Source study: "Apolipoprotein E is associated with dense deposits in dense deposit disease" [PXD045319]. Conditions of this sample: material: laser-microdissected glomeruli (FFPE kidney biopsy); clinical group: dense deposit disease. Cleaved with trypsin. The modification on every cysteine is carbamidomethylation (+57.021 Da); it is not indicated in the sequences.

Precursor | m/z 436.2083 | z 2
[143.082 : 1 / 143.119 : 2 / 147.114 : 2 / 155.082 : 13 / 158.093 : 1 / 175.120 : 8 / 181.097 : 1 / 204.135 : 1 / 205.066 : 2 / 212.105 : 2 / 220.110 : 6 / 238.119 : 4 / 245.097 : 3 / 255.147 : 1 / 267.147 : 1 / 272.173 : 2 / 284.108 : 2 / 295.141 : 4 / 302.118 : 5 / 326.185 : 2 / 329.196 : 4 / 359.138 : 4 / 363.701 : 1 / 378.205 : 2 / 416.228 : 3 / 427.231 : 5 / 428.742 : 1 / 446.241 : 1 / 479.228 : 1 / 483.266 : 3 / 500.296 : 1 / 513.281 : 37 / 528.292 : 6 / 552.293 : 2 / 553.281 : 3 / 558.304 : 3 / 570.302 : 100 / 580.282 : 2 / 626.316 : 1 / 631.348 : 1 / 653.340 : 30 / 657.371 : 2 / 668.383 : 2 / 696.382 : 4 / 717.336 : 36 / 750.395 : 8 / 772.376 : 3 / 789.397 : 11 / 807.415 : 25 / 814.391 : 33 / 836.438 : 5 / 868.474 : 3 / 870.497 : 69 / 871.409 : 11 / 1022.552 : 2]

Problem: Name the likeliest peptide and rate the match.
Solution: GPM[+15.9949]GPSGPR
ID confidence: very strong

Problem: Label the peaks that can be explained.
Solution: {"y1": 175.120, "y2": 272.173, "y3": 329.196, "y4": 416.228, "y5": 513.281, "y6": 570.302, "y7": 717.336, "y8": 814.391, "b2": 155.082, "b3": 302.118, "b4": 359.138, "y1-NH3": 158.093, "y2-NH3": 255.147, "y6-H2O": 552.293, "y6-NH3": 553.281, "y7-CH4SO": 653.340, "y8-CH4SO": 750.395, "b3-CH4SO": 238.119, "b3-H2O": 284.108, "b4-CH4SO": 295.141, "b6-CH4SO": 479.228, "p": 871.409, "int M[+15.9949]G": 205.066, "int PM[+15.9949]": 245.097}

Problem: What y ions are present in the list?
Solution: y1, y2, y3, y4, y5, y6, y7 and y8.

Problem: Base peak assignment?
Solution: m/z 570.302 is y6: the last 6 residues (GPSGPR), charge 1+.

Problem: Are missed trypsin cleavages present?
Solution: The peptide contains none.